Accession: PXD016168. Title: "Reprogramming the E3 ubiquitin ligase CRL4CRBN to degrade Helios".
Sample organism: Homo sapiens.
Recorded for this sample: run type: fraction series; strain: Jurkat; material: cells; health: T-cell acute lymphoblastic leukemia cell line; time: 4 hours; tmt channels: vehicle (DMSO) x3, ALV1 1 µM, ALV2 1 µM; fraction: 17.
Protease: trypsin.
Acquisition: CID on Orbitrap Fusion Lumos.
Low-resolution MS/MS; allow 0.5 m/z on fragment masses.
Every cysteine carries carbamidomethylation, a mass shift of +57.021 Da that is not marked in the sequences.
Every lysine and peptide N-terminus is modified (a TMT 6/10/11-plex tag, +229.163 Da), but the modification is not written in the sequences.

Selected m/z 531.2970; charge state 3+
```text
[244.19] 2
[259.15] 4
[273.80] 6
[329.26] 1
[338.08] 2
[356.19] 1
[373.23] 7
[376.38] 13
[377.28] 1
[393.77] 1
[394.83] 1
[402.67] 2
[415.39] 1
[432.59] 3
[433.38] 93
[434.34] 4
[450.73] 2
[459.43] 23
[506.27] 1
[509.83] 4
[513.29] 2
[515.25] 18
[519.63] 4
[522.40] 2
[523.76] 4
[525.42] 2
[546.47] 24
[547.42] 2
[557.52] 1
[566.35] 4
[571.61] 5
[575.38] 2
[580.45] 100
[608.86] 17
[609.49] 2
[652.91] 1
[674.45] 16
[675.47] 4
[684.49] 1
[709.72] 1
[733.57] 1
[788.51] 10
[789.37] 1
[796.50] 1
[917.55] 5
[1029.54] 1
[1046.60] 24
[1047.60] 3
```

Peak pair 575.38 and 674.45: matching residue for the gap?
The match is valine (V): gap 99.07, residue mass 99.07.

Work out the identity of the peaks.
376.38 is y1 | 433.38 is y2 | 546.47 is y3 | 273.80 is y3++ | 575.38 is b3 | 674.45 is b4 | 788.51 is b5 | 917.55 is b6 | 459.43 is b6++ | 1046.60 is b7 | 523.76 is b7++ | 580.45 is b8++ | 608.86 is b9++ | 571.61 is b8-H2O++ | 515.25 is b7-H2O++ or b7-NH3++ | 377.28 is y1 iso1 | 434.34 is y2 iso1 | 789.37 is b5 iso1 | 1047.60 is b7 iso1

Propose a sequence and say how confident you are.
VDMVNEEIGK
Reliability: 0.99
Next best: none in contention

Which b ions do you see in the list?
b3, b4, b5, b6, b7, b8 and b9.

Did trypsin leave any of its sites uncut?
None present.